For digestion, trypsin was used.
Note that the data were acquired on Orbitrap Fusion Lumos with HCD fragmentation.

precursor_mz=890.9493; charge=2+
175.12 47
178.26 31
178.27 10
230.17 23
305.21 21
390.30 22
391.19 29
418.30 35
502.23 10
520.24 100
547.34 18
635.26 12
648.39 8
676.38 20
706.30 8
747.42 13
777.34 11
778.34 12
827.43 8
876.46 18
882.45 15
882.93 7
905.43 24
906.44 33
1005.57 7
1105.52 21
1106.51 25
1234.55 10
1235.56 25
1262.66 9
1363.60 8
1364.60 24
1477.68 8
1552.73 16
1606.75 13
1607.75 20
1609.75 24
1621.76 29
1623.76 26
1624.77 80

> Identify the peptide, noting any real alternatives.
LEEAEK[+304.2071]AADESER
How sure: 0.99

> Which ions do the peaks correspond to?
ion	m/z
y1	175.12
y3	391.19
y4	520.24
y5	635.26
y6	706.30
y7	777.34
y4-H2O	502.23
cleaved tag	305.21

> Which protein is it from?
Tropomyosin beta chain (Tpm2, P58774), residues 113 to 125; it is shared, with other genes numbering 4.

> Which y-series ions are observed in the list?
y1, y3, y4, y5, y6 and y7.